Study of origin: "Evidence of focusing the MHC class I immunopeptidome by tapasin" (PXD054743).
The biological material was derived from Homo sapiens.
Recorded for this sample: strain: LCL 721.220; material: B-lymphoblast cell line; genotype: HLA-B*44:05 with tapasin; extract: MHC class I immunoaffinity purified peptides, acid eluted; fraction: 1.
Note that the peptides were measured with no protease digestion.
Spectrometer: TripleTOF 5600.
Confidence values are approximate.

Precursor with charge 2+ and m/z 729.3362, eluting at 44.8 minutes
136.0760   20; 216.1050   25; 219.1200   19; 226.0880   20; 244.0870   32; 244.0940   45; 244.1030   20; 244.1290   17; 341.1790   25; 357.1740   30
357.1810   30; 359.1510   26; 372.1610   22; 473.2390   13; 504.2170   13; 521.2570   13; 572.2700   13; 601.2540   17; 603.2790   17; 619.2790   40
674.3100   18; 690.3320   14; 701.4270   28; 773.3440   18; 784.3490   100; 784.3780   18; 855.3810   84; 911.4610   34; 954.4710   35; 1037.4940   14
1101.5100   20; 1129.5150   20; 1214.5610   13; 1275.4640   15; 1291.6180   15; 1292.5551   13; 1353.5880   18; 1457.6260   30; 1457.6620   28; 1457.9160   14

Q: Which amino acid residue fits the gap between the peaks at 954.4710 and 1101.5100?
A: Observed difference: 147.0390. Matching residue: methionine (M) with oxidation. Residue mass: 147.0354.

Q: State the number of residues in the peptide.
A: Number of residues: 12.

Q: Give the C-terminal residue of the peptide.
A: F, that is, phenylalanine.

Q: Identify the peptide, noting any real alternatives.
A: NEIM(ox)VAPDKDYF, 0.99

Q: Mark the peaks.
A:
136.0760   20 imm(Y); 216.1050   25 ?; 219.1200   19 ?; 226.0880   20 ?; 244.0870   32 ?; 244.0940   45 b2; 244.1030   20 ?; 244.1290   17 int DK; 341.1790   25 int PDK; 357.1740   30 b3
357.1810   30 ?; 359.1510   26 ?; 372.1610   22 ?; 473.2390   13 ?; 504.2170   13 b4; 521.2570   13 ?; 572.2700   13 y4; 601.2540   17 ?; 603.2790   17 b5; 619.2790   40 ?
674.3100   18 b6; 690.3320   14 ?; 701.4270   28 ?; 773.3440   18 ?; 784.3490   100 y6; 784.3780   18 ?; 855.3810   84 y7; 911.4610   34 ?; 954.4710   35 y8; 1037.4940   14 y9-CH4SO
1101.5100   20 y9; 1129.5150   20 b10; 1214.5610   13 y10; 1275.4640   15 ?; 1291.6180   15 ?; 1292.5551   13 ?; 1353.5880   18 ?; 1457.6260   30 ?; 1457.6620   28 parent; 1457.9160   14 ?

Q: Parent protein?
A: Dynein light chain roadblock-type 1 (DYNLRB1, Q9NP97), residues 76 to 87.

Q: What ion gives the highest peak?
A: m/z: 784.3490 | Ion: y6 | Description: the last 6 residues (PDKDYF), charge 1+